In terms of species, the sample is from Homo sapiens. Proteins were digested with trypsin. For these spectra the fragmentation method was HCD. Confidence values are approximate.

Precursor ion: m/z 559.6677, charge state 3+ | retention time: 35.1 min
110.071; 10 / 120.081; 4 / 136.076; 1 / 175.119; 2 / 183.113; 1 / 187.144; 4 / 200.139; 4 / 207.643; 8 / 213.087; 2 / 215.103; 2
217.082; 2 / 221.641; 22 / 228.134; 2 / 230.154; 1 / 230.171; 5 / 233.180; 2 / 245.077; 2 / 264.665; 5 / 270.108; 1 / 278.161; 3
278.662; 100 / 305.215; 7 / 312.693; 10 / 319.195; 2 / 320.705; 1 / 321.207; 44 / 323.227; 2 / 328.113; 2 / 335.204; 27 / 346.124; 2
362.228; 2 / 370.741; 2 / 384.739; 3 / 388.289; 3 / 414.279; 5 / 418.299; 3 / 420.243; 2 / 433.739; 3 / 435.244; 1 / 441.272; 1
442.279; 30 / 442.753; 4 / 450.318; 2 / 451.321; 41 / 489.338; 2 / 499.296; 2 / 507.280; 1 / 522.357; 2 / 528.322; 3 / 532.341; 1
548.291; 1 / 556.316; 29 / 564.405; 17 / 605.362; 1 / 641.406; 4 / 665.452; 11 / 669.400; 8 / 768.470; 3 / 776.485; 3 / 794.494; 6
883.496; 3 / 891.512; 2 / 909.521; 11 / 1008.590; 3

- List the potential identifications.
  * [TMTpro]-HNIVDETLK[TMTpro] (high, 99%)

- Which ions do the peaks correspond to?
  110.071 = immonium H; 200.139 = internal-NI-CO; 215.103 = internal-VD; 217.082 = internal-DE-CO; 221.641 = b1^2; 228.134 = internal-NI; 245.077 = internal-DE; 278.662 = b2^2; 305.215 = tag ion; 328.113 = internal-DET-H2O; 335.204 = b3^2; 346.124 = internal-DET; 384.739 = b4^2; 414.279 = a1; 433.739 = b5-NH3^2; 442.279 = b1; 451.321 = y1; 528.322 = a2; 548.291 = b7-H2O^2; 556.316 = b2; 564.405 = y2; 641.406 = a3; 665.452 = y3; 669.400 = b3; 768.470 = b4; 776.485 = y4-H2O; 794.494 = y4; 883.496 = b5; 891.512 = y5-H2O; 909.521 = y5; 1008.590 = y6

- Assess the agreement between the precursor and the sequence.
  Calc. m/z 559.6657, error +3.5 ppm.

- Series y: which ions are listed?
  y1, y2, y3, y4, y5 and y6.

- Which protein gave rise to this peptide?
  Motile sperm domain-containing protein 2 (MOSPD2, Q8NHP6), residues 55 to 63.